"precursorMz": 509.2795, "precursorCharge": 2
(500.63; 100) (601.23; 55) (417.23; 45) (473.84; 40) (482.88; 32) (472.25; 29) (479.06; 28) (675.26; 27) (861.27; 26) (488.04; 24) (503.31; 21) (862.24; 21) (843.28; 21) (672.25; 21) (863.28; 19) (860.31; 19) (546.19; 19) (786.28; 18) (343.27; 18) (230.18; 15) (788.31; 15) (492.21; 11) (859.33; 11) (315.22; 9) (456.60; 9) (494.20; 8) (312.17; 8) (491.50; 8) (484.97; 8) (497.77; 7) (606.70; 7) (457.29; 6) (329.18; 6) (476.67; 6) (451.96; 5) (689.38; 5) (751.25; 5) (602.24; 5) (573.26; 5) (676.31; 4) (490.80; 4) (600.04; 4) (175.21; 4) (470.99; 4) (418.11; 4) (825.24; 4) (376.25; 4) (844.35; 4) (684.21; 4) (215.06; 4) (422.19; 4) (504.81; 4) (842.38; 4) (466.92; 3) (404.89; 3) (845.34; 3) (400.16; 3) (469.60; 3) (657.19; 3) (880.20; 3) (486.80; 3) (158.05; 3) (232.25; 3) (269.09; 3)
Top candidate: (tmt)-IEEANGR - 0.99
Mods: a TMT 6/10/11-plex tag on the N-terminus | Elemental formula: C39[13C]4H73N12[15N]O15 | Calculated mass: 1016.5454 Da | Bond coverage: 6 of 6 | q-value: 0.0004 | Taxon: Mus musculus | Observed mass: 1016.544 Da | Order not fixed by the main ion series: none
Ions assigned:
175.21 → y1
232.25 → y2
417.23 → y4
546.19 → y5
675.26 → y6
343.27 → b1
472.25 → b2
601.23 → b3
672.25 → b4
786.28 → b5
843.28 → b6
158.05 → y1-NH3
215.06 → y2-NH3
400.16 → y4-NH3
657.19 → y6-H2O
825.24 → b6-H2O
315.22 → a1
573.26 → a3
500.63 → prec-H2O++
418.11 → y4 iso1
602.24 → b3 iso1
676.31 → y6 iso1
844.35 → b6 iso1

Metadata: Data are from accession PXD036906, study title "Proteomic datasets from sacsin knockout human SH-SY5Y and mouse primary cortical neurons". Biological source: Mus musculus. Digestion: trypsin. MS/MS fragmentation: CID. Fragments were measured at unit resolution, so match them within 0.5 m/z.